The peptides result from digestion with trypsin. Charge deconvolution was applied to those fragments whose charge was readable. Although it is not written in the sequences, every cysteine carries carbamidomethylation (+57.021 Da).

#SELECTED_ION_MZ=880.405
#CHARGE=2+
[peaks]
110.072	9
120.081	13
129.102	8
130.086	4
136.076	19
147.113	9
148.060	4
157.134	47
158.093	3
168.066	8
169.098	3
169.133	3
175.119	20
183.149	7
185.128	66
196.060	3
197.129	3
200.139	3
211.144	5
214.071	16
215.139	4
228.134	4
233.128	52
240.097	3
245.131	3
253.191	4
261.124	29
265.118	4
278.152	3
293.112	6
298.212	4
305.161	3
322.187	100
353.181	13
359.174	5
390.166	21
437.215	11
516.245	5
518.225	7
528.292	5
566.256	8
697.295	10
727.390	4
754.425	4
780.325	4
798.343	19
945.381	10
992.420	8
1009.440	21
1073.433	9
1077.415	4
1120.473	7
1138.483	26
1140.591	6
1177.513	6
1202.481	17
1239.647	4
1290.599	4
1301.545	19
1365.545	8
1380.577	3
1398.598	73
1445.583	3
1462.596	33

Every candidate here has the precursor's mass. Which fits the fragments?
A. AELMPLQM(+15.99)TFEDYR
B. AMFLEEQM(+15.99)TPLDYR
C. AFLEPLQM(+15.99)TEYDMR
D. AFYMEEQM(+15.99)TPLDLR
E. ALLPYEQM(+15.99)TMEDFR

Candidate E.

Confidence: secure, 99%
Assignments: 175.119 (y1), 322.187 (y2), 437.215 (y3), 566.256 (y4), 697.295 (y5), 798.343 (y6), 945.381 (y7), 1073.433 (y8), 1202.481 (y9), 1365.545 (y10), 1462.596 (y11), 185.128 (b2), 298.212 (b3), 158.093 (y1-NH3), 305.161 (y2-NH3), 1009.440 (y8-CH4SO), 1138.483 (y9-CH4SO), 1301.545 (y10-CH4SO), 1398.598 (y11-CH4SO), 1445.583 (y11-NH3), 157.134 (a2), 183.149 (internal LP-CO), 211.144 (internal LP), 233.128 (internal PY-CO), 261.124 (internal PY), 265.118 (internal YE-CO), 293.112 (internal YE), 390.166 (internal PYE), 518.225 (internal PYEQ), 120.081 (F immonium), 136.076 (Y immonium)